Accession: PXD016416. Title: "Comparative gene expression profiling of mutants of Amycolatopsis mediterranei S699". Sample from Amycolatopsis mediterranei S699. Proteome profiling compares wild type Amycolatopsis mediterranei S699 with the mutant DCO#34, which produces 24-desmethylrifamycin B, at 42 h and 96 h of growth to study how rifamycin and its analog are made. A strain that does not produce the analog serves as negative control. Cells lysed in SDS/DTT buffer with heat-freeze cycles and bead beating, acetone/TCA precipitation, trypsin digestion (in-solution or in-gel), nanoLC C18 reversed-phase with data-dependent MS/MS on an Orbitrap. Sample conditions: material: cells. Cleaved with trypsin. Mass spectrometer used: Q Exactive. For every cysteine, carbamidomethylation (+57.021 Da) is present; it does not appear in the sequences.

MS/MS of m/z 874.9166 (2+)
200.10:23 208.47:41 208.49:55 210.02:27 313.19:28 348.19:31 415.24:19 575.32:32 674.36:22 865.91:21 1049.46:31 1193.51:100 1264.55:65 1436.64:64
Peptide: QAITAAGSGCSAAIDAER, very likely, 90%
Elemental formula: C69H117N23O28S
Monoisotopic mass: 1747.8159 Da
Explained intensity: 59%
Backbone bonds with an ion: 5 of 17
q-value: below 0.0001
Precursor neutral mass: 1747.819 Da
Fragment matches:
  1049.46 y10
  1193.51 y12
  1264.55 y13
  1436.64 y15
  200.10 b2
  313.19 b3
  865.91 p-H2O 2+